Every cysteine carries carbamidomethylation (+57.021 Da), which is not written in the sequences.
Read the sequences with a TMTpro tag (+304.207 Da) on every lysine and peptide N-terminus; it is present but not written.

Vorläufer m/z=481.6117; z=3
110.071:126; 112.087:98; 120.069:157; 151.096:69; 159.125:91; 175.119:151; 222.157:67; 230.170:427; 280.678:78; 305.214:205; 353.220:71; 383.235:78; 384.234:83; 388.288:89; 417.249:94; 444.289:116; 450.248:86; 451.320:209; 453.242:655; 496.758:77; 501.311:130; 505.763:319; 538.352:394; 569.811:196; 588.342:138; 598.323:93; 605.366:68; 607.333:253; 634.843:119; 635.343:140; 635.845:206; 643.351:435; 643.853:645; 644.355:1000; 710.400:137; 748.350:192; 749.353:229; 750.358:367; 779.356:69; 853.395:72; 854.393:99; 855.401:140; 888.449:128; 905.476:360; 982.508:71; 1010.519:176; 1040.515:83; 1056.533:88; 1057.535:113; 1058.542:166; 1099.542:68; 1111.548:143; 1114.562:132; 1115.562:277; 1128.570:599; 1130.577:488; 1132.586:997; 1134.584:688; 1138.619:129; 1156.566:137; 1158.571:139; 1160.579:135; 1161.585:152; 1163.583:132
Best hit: RGSQGDSK
Conf.: 0.99
Mods: only the fixed ones
Formula: C47[13C]14H105N15[15N]4O20
Mass error: -0.1 ppm
Matched intensity: 19%
From protein: PDZ and LIM domain protein 5 (PDLIM5, Q96HC4)
Protein's organism: Homo sapiens
Observed mass: 1441.813 Da
Peak annotations:
110.071:126 "?"; 112.087:98 "imm. R-NH3"; 120.069:157 "?"; 151.096:69 "?"; 159.125:91 "?"; 175.119:151 "?"; 222.157:67 "?"; 230.170:427 "?"; 280.678:78 "?"; 305.214:205 "tag ion"; 353.220:71 "?"; 383.235:78 "?"; 384.234:83 "?"; 388.288:89 "?"; 417.249:94 "?"; 444.289:116 "?"; 450.248:86 "?"; 451.320:209 "y1"; 453.242:655 "b6^2+"; 496.758:77 "b7^2+"; 501.311:130 "b2-NH3"; 505.763:319 "?"; 538.352:394 "y2"; 569.811:196 "?"; 588.342:138 "b3-NH3"; 598.323:93 "?"; 605.366:68 "b3"; 607.333:253 "?"; 634.843:119 "?"; 635.343:140 "?"; 635.845:206 "?"; 643.351:435 "?"; 643.853:645 "?"; 644.355:1000 "?"; 710.400:137 "y4"; 748.350:192 "?"; 749.353:229 "?"; 750.358:367 "?"; 779.356:69 "?"; 853.395:72 "?"; 854.393:99 "?"; 855.401:140 "?"; 888.449:128 "b6-NH3"; 905.476:360 "b6"; 982.508:71 "y7"; 1010.519:176 "?"; 1040.515:83 "?"; 1056.533:88 "?"; 1057.535:113 "?"; 1058.542:166 "?"; 1099.542:68 "?"; 1111.548:143 "?"; 1114.562:132 "?"; 1115.562:277 "?"; 1128.570:599 "?"; 1130.577:488 "?"; 1132.586:997 "?"; 1134.584:688 "?"; 1138.619:129 "?"; 1156.566:137 "?"; 1158.571:139 "?"; 1160.579:135 "?"; 1161.585:152 "?"; 1163.583:132 "?"

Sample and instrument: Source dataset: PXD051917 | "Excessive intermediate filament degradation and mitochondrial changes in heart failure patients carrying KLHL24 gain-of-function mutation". This one is from Homo sapiens. The peptides come from proteins digested with trypsin. Which instrument and fragmentation? Orbitrap Exploris 480 and HCD.